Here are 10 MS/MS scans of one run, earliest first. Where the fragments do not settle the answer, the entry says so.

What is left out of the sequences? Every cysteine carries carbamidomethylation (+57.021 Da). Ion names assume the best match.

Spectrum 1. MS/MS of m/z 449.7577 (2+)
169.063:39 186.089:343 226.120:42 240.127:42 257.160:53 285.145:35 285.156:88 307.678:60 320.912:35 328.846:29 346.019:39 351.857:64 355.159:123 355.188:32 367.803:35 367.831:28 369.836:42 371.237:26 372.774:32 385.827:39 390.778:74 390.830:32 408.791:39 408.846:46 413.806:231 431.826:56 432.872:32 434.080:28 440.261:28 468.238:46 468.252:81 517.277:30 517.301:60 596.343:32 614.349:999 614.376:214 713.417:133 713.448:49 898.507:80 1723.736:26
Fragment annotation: y5 = 517.301, y6 = 614.349, y6^2 = 307.678, y7 = 713.417, b2 = 186.089, b3 = 285.156, y6-18 = 596.343, b2-17 = 169.063, a3 = 257.160, int. PGA = 226.120, int. PGAE = 355.159
Plausible peptides: {"ANVPGAEIK": 0.65, "other": 0.35}
Precursor neutral mass: 897.501 Da

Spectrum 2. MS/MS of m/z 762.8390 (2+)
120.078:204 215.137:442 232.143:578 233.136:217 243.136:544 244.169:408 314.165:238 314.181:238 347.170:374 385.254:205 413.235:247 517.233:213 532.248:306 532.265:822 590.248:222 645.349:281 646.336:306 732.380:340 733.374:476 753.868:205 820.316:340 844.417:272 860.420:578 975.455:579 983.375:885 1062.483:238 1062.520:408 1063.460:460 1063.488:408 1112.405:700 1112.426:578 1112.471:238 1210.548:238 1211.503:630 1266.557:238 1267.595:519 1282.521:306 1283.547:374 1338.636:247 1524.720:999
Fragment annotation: y2 = 244.169, y7 = 820.316, y8 = 983.375, y9 = 1112.426, y10 = 1211.503, y11 = 1282.521, b2 = 243.136, b3 = 314.165, b4 = 413.235, a2 = 215.137
Plausible peptides: {"LEAVEYDDACDPK": 0.90}
PTMs: only the fixed ones | Chemical formula: C64H97N15O26S | Bonds covered: 6 of 12 | Precursor neutral mass: 1523.663 Da

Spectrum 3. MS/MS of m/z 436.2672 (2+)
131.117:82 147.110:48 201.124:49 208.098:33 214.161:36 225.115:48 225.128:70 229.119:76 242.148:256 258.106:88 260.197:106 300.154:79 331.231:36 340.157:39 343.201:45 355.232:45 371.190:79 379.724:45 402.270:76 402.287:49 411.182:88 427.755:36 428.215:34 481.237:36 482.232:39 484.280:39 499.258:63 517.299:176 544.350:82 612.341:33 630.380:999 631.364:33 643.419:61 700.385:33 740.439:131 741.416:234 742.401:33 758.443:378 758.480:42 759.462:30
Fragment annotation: y1 = 147.110, y2 = 260.197, y3 = 331.231, y4 = 402.270, y5 = 517.299, y6 = 630.380, y7 = 758.443, y7^2 = 379.724, b2 = 242.148, b3 = 355.232, b6 = 612.341, y7-18 = 740.439, y7-17 = 741.416, parent-17^2 = 427.755, int. LD-28 = 201.124, int. LD = 229.119, int. DAA = 258.106, int. LDA = 300.154, int. LDAA = 371.190, int. QLDA = 428.215
Plausible peptides: {"IQLDAALK": 0.98}
PTMs: none | Chemical formula: C39H70N10O12 | Bonds covered: 7 of 7 | Precursor neutral mass: 870.520 Da

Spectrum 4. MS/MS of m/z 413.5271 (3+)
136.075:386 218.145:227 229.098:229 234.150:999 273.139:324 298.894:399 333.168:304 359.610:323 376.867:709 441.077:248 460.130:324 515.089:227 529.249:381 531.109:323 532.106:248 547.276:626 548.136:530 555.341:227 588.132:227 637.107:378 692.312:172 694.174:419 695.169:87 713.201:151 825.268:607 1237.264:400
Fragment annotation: nothing assigned
Plausible peptides: no confident match
Precursor neutral mass: 1237.559 Da

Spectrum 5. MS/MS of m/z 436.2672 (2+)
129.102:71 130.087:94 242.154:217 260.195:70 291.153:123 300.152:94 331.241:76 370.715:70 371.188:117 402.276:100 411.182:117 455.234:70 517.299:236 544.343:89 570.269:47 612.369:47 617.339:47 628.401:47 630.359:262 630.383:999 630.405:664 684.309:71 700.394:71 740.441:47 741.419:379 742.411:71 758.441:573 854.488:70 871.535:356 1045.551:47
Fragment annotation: y2 = 260.195, y4 = 402.276, y5 = 517.299, y6 = 630.383, y7 = 758.441, b2 = 242.154, y1-18 = 129.102, y1-17 = 130.087, y6-18 = 612.369, y7-18 = 740.441, y7-17 = 741.419, y7-18^2 = 370.715
Plausible peptides: {"IQLDAALK": 0.95}
PTMs: none | Chemical formula: C39H70N10O12 | Bonds covered: 5 of 7 | Precursor neutral mass: 870.520 Da

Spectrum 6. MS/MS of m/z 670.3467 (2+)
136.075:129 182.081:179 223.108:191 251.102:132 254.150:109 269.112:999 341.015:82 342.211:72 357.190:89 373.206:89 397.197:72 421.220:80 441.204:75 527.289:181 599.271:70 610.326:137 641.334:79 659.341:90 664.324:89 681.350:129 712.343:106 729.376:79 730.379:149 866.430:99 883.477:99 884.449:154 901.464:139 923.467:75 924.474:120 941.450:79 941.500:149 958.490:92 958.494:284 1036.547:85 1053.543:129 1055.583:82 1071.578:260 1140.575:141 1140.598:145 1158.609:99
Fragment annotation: nothing assigned
Plausible peptides: unknown
Precursor neutral mass: 1338.679 Da

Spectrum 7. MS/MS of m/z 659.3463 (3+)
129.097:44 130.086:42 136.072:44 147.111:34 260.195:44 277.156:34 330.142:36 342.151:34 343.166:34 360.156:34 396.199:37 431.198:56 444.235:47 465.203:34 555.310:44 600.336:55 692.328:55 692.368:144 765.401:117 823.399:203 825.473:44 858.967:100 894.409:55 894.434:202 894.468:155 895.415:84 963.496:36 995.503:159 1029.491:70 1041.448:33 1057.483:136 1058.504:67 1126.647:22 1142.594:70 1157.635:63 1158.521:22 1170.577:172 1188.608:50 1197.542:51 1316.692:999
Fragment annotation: nothing assigned
Plausible peptides: no peptide assigned
Precursor neutral mass: 1975.017 Da

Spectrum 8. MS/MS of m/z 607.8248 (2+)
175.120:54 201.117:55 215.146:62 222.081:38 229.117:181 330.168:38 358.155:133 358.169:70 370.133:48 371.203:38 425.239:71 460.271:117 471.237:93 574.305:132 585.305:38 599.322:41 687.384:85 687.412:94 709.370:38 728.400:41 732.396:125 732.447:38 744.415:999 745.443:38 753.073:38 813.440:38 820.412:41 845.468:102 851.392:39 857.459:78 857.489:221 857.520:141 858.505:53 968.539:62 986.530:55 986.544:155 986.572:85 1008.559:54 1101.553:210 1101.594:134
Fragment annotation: y1 = 175.120, y3 = 460.271, y4 = 574.305, y5 = 687.384, y6 = 744.415, y7 = 857.489, y8 = 986.544, y9 = 1101.553, b2 = 229.117, b3 = 358.155, b4 = 471.237, y8-18 = 968.539, a3 = 330.168, parent-17^2 = 599.322
Plausible peptides: {"LDELGLNWVR": 0.90}
PTMs: none | Chemical formula: C55H87N15O16 | Bonds covered: 8 of 9 | Precursor neutral mass: 1213.635 Da

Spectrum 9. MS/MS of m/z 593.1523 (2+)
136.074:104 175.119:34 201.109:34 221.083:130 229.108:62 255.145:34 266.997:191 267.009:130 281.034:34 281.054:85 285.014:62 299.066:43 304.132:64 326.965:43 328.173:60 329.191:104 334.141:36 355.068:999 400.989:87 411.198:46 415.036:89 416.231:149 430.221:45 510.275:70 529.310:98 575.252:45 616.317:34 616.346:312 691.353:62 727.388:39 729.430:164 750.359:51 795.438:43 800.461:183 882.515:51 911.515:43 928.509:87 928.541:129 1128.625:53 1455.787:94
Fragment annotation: nothing assigned
Plausible peptides: not identified
Precursor neutral mass: 1184.290 Da

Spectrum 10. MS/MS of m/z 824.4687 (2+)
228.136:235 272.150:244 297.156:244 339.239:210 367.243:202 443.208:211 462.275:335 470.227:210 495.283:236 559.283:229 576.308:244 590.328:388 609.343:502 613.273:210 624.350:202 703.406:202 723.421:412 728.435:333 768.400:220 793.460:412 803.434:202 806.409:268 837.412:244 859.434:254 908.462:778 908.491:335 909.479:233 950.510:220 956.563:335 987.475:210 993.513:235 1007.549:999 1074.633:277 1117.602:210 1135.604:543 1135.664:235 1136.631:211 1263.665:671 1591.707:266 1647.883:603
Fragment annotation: y4 = 462.275, y5 = 609.343, y7 = 793.460, y8 = 908.491, y9 = 1007.549, y10 = 1135.604, y11 = 1263.665, y9-18^2 = 495.283, y10-18 = 1117.602, b9-17 = 909.479
Plausible peptides: {"GLTLQQVDAIFSVTR": 0.90}
PTMs: none | Chemical formula: C73H122N20O23 | Bonds covered: 7 of 14 | Precursor neutral mass: 1646.923 Da

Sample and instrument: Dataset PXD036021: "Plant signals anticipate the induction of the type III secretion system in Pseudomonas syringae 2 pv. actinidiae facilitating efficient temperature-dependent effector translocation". The sample originates from Pseudomonas syringae. Culture supernatants concentrated (3 kDa), acetone precipitated, solubilized in urea/thiourea/CHAPS, trypsin digested; micro-LC C18, TripleTOF 5600+, DDA and DIA (SWATH) label-free. enzyme=trypsin. Spectra were acquired on TripleTOF 5600.